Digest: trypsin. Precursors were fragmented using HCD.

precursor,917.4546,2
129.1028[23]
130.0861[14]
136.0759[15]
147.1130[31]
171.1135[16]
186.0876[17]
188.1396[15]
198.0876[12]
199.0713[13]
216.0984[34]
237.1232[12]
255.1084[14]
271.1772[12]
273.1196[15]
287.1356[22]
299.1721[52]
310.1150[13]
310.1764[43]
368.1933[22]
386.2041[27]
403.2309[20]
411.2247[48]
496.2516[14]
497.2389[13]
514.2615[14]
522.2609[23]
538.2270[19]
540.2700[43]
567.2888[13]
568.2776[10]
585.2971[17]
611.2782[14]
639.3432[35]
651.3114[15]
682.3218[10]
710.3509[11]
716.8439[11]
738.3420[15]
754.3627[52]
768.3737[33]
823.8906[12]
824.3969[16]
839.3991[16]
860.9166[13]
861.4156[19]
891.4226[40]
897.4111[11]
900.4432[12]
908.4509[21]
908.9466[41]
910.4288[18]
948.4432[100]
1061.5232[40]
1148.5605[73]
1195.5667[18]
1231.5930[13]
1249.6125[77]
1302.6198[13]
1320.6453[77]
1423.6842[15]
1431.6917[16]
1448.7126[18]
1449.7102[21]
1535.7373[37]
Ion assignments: y1 = 147.1130, y2 = 310.1764, y3 = 411.2247, y4 = 540.2700, y6 = 754.3627, y7 = 891.4226, y8 = 948.4432, y9 = 1061.5232, y10 = 1148.5605, y11 = 1249.6125, y12 = 1320.6453, y13 = 1448.7126, y14 = 1535.7373, y14²⁺ = 768.3737, y16²⁺ = 860.9166, b2 = 171.1135, b3 = 299.1721, b4 = 386.2041, b5 = 514.2615, b6 = 585.2971, b12 = 1195.5667, b14 = 1423.6842, y1-H2O = 129.1028, y1-NH3 = 130.0861, y4-H2O = 522.2609, y11-H2O = 1231.5930, y15-NH3²⁺ = 823.8906, b4-H2O = 368.1933, b5-H2O = 496.2516, b5-NH3 = 497.2389, b6-H2O = 567.2888, b6-NH3 = 568.2776, a3 = 271.1772, parent-H2O²⁺ = 908.4509, parent-NH3²⁺ = 908.9466, GQ internal = 186.0876, QS-H2O internal = 198.0876, QS internal = 216.0984, GQS-H2O internal = 255.1084, GQS internal = 273.1196, SQA internal = 287.1356, GHD internal = 310.1150, imm. Y = 136.0759, y15-NH3²⁺ iso1 = 824.3969, y16²⁺ iso1 = 861.4156, y13 iso1 = 1449.7102
Assignment: LGQSQATSLGHDVETYK, 0.99
Formula: C78H124N22O29 | Monoisotopic mass: 1832.8905 Da | Precursor error: +2.3 ppm | Matched intensity: 83% | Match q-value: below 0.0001 | Neutral mass: 1832.895 Da | Stretches of unproven order: none